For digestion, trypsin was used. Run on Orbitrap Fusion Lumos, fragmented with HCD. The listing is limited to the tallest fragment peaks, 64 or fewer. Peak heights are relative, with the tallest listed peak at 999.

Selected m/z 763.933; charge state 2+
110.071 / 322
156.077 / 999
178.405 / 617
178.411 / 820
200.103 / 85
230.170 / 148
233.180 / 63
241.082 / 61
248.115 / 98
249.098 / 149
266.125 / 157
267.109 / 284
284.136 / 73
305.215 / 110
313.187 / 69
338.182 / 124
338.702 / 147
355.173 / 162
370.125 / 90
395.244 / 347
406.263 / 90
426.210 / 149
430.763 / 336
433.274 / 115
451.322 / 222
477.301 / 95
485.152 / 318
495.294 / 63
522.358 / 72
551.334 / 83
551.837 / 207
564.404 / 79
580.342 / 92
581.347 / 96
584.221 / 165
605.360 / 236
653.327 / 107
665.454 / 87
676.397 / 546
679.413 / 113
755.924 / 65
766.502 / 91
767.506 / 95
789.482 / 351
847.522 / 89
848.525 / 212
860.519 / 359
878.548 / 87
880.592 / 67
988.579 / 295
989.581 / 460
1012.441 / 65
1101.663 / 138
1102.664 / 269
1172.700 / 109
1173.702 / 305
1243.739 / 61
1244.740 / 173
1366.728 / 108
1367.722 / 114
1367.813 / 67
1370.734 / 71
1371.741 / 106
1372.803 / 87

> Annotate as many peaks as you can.
H immonium (110.071); y1 (156.077); y2-H2O (266.125); y2-NH3 (267.109); y2 (284.136); whole tag (305.215); internal QAL (313.187); y3 (355.173); b1 (406.263); y4 (426.210); b2 (477.301); b3 (605.360); b4 (676.397); b5 (789.482); b6 (860.519); b7 (988.579); b8 (1101.663); b9 (1172.700); b10 (1243.739)

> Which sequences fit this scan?
1. (+304.21)-TAQALAQLAAQH - 99%

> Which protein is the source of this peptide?
Ubiquitin-associated protein 2-like (UBAP2L, Q14157), residues 368 to 379.

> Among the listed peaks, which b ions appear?
b1, b2, b3, b4, b5, b6, b7, b8, b9 and b10.

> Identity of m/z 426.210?
mz=426.210; ion=y4; description=the last 4 residues (AAQH), charge 1+